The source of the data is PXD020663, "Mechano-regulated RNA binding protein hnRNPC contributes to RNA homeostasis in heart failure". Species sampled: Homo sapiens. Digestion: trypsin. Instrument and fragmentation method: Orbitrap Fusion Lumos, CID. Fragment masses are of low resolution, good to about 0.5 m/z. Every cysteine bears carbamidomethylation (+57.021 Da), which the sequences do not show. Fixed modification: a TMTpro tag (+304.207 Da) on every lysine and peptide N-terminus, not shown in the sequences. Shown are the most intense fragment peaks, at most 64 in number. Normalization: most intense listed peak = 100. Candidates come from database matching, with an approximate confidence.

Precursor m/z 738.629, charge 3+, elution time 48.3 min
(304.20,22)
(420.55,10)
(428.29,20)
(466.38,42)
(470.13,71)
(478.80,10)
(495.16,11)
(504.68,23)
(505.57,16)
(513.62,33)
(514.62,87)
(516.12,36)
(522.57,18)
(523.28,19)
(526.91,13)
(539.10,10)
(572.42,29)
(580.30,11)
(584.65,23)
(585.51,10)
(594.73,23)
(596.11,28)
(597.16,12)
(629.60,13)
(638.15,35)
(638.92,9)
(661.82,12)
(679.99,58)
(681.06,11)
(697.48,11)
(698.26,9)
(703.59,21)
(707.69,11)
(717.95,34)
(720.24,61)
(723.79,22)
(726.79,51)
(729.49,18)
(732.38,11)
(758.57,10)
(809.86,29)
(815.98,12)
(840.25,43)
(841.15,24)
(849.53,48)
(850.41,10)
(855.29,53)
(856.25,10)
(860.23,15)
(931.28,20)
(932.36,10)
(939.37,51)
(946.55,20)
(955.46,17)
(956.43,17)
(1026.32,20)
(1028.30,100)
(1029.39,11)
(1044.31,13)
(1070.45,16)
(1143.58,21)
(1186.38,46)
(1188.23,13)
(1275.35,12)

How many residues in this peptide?
A total of 15 residues.

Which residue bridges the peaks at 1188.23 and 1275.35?
Observed difference: 87.12. Matching residue: serine (S). Residue mass: 87.03.

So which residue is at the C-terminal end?
Arginine (R).

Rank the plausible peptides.
* CDMEVSCPDGYTCCR (high)

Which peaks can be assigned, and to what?
495.16	y3
596.11	y4
931.28	y7
466.38	y7^2+
1028.30	y8
514.62	y8^2+
1188.23	y9
594.73	y9^2+
1275.35	y10
638.15	y10^2+
580.30	b2
840.25	b4
939.37	b5
470.13	b5^2+
1026.32	b6
513.62	b6^2+
1186.38	b7
809.86	b11^2+
860.23	b12^2+
584.65	b7-18^2+
597.16	y4 isotope
841.15	b4 isotope
932.36	y7 isotope
1029.39	y8 isotope